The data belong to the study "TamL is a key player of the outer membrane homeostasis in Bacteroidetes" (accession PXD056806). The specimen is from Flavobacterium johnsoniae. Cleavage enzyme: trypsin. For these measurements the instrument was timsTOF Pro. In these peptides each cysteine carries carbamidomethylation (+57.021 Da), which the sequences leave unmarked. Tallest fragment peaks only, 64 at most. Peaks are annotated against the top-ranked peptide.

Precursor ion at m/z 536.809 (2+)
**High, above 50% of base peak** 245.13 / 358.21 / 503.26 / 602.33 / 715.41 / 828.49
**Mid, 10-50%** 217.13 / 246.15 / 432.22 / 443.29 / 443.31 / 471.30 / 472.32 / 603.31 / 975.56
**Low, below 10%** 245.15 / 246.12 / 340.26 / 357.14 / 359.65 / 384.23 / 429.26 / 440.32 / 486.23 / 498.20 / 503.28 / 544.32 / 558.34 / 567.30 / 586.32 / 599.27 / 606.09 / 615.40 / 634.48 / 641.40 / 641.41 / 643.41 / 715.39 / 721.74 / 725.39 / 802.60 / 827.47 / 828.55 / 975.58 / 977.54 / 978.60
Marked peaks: y2 = 246.15, y4 = 432.22, y5 = 503.26, y6 = 602.33, y7 = 715.41, y8 = 828.49, y9 = 975.56, b2 = 245.13, b3 = 358.21, b4 = 471.30, b6 = 641.40, b8 = 827.47, y5-NH3 = 486.23, a2 = 217.13, a4 = 443.31
Interpretation: PFLLVAADAR
Reliability: almost certain, 99%
Mods: none
Elemental formula: C50H81N13O13
Share of listed intensity explained: 76%
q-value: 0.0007
Cleavage: one end was not made by the enzyme
Order taken from the database: A7-D8, A9-R10